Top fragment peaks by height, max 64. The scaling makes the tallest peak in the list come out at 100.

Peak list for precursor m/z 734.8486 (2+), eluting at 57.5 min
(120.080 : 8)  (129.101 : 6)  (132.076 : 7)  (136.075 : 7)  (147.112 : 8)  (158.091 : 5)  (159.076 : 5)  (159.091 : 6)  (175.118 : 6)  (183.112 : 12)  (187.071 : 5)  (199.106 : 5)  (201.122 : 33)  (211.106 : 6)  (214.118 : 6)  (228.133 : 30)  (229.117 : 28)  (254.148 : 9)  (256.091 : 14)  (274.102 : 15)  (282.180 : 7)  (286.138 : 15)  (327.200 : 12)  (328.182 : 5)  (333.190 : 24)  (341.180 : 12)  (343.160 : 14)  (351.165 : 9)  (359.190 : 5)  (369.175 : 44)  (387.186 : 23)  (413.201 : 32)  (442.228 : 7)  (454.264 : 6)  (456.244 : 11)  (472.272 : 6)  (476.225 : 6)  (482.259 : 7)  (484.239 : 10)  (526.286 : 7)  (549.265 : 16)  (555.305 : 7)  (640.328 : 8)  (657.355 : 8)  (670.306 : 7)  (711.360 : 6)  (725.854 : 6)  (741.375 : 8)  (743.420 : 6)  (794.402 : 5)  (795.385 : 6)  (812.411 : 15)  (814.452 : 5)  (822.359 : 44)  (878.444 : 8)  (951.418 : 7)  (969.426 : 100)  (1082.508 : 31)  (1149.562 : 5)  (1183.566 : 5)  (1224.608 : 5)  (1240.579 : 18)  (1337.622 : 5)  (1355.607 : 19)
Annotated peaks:
147.112,y_1 +K
333.190,y_2 +W
549.265,y_4 +SE
822.359,y_7 +SGE
969.426,y_8 +F
1082.508,y_9 +I
1183.566,y_10 +T
1240.579,y_11 +G
1355.607,y_12 +D
229.117,b_2 +ID
286.138,b_3 +G
387.186,b_4 +T
129.101,y_1-18
951.418,y_8-18
211.106,b_2-18
369.175,b_4-18
482.259,b_5-18
201.122,a_2
359.190,a_4
159.076,int GT
187.071,int GE
256.091,int DGT-18
274.102,int DGT
120.080,immonium F
159.091,immonium W
First choice: IDGTIFSGESEWK
ID confidence: 99%
Modified residues: none
Monoisotopic mass: 1467.6882 Da
Mass error: -3.8 ppm
Intensity explained: 59%
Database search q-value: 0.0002
Precursor neutral mass: 1467.683 Da
Residues the ladder does not order: S7-E9, S10-E11

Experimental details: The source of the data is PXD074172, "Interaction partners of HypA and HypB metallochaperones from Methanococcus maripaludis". The sample analysed here came from Methanococcus maripaludis. The study identifies proteins that interact with the nickel metallochaperones HypA and HypB in the methanogen Methanococcus maripaludis. Strep-tagged HypA or HypB was overexpressed in M. maripaludis and affinity purified, and co-purifying proteins were identified by LC-MS/MS. Sample details: material: Strep-Tactin affinity-purified protein complexes. Digestion: trypsin. Mass spectrometer: Orbitrap Fusion Lumos.